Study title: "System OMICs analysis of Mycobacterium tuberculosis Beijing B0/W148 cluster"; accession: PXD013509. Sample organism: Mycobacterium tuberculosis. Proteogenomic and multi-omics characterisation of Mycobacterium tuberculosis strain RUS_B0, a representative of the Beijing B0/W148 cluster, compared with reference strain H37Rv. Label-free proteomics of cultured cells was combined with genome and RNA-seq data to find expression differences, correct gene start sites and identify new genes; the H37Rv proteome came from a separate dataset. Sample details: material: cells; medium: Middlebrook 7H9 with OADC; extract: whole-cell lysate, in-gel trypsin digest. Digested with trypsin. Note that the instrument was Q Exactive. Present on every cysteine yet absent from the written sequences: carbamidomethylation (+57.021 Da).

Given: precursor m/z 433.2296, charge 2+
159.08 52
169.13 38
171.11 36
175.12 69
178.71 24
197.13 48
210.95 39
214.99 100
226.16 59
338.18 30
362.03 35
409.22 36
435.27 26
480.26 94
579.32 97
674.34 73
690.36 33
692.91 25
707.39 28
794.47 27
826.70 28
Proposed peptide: SAQVAAYR - high
PTMs: none; Chemical formula: C37H60N12O12; Monoisotopic mass: 864.4454 Da; Intensity explained: 45%; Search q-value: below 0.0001; Species: Mycobacterium tuberculosis; Order not fixed by the main ion series: S1-A2
Peak assignments:
b2: 159.08
internal-VA: 171.11
y1: 175.12
y2: 338.18
y3: 409.22
y4: 480.26
y5: 579.32
y6-NH3: 690.36